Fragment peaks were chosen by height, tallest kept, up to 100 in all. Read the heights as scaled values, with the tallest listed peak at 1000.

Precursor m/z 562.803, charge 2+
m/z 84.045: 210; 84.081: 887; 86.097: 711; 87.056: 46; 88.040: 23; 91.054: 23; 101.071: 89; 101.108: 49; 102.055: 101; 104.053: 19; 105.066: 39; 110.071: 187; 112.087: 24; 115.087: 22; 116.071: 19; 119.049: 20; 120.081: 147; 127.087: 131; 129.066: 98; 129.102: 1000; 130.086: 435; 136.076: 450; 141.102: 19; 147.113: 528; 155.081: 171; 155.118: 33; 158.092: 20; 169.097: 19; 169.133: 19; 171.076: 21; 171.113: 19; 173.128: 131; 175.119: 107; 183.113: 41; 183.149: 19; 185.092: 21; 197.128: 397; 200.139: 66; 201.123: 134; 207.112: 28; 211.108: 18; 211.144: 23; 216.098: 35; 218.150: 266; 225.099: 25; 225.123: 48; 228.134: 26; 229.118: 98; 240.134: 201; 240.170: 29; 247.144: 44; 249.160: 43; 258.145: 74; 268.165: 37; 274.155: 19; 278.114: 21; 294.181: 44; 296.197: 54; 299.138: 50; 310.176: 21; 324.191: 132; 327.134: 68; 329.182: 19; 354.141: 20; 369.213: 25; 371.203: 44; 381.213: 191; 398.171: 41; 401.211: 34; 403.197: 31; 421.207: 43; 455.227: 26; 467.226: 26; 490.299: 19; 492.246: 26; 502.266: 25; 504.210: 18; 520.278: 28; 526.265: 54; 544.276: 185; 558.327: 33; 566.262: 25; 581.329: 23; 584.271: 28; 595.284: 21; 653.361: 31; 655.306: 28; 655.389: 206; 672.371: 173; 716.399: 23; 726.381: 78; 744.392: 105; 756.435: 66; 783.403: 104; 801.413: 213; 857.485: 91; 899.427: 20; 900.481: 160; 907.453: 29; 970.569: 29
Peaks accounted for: 84.045 = a1; 84.081 = K-NH3 immonium; 86.097 = L/I immonium; 101.071 = Q immonium; 101.108 = K immonium; 102.055 = E immonium; 129.102 = y1-H2O; 130.086 = y1-NH3; 136.076 = Y immonium; 147.113 = y1; 197.128 = a2; 200.139 = y2-H2O; 201.123 = y2-NH3; 207.112 = b2-H2O; 211.108 = int VE-H2O; 218.150 = y2; 225.123 = b2; 229.118 = int VE; 240.134 = int EK-H2O; 258.145 = int EK; 296.197 = a3; 299.138 = int YY-CO; 324.191 = b3; 327.134 = int YY; 381.213 = y3; 398.171 = int YYA; 401.211 = y6²⁺; 403.197 = int EKY-H2O; 421.207 = int EKY; 455.227 = int KYY; 520.278 = int VEKY; 526.265 = y4-H2O; 544.276 = y4; 581.329 = b5; 584.271 = int EKYY; 672.371 = y5; 716.399 = a6; 726.381 = b6-H2O; 744.392 = b6; 783.403 = y6-H2O; 801.413 = y6; 900.481 = y7; 907.453 = b7
Interpretation: [-17.0265]-QIVEKYYAK, probability 0.99
Molecular formula: C54H81N11O15
Bond coverage: 7 of 8
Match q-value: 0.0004
Protein: 40S ribosomal protein S17, putative (PF3D7_1242700, Q8I502)
Position in protein: 15-23
Protein's organism: Plasmodium falciparum
Observed mass: 1123.591 Da
Order not shown by the fragments: Q1-I2

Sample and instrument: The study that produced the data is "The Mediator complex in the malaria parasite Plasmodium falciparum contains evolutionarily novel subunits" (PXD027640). Organism: Plasmodium falciparum 3D7. Sample details: strain: 3D7; genotype: PfMed31 HA-tagged; treatment: bait: PfMed31-HA. The sample was digested using trypsin. Analysis was carried out on Q Exactive.